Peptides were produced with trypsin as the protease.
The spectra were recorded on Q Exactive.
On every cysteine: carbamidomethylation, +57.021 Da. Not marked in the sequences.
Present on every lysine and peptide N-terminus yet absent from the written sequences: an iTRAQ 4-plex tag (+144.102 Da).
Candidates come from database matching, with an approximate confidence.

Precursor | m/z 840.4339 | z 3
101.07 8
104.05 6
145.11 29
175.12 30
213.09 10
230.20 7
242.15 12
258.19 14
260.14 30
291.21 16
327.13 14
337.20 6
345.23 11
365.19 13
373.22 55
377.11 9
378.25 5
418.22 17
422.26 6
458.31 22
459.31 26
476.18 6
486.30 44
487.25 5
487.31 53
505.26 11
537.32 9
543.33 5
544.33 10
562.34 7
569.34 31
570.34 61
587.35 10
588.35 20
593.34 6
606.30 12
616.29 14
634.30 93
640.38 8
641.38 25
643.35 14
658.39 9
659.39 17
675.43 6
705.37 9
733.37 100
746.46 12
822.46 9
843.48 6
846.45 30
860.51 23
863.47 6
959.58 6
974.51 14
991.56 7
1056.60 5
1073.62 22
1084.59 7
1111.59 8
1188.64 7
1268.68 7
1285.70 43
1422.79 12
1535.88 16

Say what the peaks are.
* 101.07 = Q immonium
* 104.05 = M immonium
* 145.11 = tag ion
* 175.12 = y1
* 213.09 = int PD
* 230.20 = a1
* 242.15 = int LQ
* 258.19 = b1
* 327.13 = int PDN
* 377.11 = int CSE
* 418.22 = b2
* 476.18 = int CSEV
* 487.25 = b3-H2O
* 505.26 = b3
* 537.32 = y8++
* 544.33 = y3-H2O
* 562.34 = y3
* 606.30 = a4
* 616.29 = b4-H2O
* 634.30 = b4
* 643.35 = y10++
* 675.43 = y4
* 705.37 = a5
* 733.37 = b5
* 746.46 = y5
* 843.48 = y6-NH3
* 846.45 = b6
* 860.51 = y6
* 959.58 = y7
* 974.51 = b7
* 1056.60 = y8-NH3
* 1073.62 = y8
* 1188.64 = y9
* 1268.68 = y10-NH3
* 1285.70 = y10

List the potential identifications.
* ICSEVLQMEPDNVNALKDR (99%)